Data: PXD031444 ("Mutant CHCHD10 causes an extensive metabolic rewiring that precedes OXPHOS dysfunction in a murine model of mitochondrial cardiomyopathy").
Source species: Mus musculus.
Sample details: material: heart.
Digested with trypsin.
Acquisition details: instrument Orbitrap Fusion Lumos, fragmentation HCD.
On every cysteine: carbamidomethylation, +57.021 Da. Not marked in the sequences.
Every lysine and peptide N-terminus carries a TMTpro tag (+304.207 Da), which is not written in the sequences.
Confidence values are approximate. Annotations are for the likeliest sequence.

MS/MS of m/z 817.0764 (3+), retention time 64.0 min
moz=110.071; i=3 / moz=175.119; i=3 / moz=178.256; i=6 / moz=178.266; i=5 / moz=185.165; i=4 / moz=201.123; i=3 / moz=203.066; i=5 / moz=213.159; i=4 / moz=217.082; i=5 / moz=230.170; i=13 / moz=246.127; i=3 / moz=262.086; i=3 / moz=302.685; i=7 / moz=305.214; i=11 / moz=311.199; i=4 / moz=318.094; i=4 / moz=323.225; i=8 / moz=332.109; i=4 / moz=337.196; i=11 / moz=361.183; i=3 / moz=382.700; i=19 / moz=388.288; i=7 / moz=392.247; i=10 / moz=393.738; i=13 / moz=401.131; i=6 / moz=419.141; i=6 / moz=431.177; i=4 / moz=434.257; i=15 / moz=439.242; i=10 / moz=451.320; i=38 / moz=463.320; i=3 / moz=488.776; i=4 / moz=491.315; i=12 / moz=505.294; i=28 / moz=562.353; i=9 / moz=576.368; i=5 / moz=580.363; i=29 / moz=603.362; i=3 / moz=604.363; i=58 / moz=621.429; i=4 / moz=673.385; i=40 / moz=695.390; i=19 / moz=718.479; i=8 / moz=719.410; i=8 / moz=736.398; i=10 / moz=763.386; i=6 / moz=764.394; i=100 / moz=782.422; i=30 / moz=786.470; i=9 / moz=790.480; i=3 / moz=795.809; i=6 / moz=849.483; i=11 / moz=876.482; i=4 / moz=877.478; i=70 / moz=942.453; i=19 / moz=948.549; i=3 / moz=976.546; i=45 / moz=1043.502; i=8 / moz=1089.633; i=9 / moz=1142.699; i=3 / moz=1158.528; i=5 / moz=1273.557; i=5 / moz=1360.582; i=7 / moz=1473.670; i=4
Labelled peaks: [(451.32, "y1 +K"), (580.36, "y2 +E"), (695.39, "y3 +D"), (782.42, "y4 +S"), (942.45, "y5 +C"), (1043.50, "y6 +T"), (1158.53, "y7 +D"), (1273.56, "y8 +D"), (1360.58, "y9 +S"), (1473.67, "y10 +L"), (434.26, "b1 +E"), (505.29, "b2 +A"), (604.36, "b3 +V"), (764.39, "b4 +C"), (877.48, "b5 +I"), (976.55, "b6 +V"), (1089.63, "b7 +L"), (562.35, "y2-H2O"), (576.37, "a3"), (736.40, "a4"), (849.48, "a5"), (948.55, "a6"), (185.17, "internal-IV-CO"), (201.12, "internal-LS"), (203.07, "internal-SD"), (213.16, "internal-IV"), (217.08, "internal-DT"), (262.09, "internal-TC"), (318.09, "internal-SDD"), (332.11, "internal-DDT"), (419.14, "internal-SDDT"), (431.18, "internal-LSDD"), (305.21, "whole tag")]
Ranking:
* EAVCIVLSDDTCSDEK (prob. 99%)
Matched intensity: 70%
From protein: Transitional endoplasmic reticulum ATPase (Vcp, Q01853)
Position in protein: 66-81
Protein's organism: Mus musculus
Observed mass: 2448.207 Da
Order not shown by the fragments: none
Likely also present: SVPMVPPGIK/2 at m/z 817.00, with b2 491.32, y3 621.43, y4 718.48, b4 719.41, y8 1142.70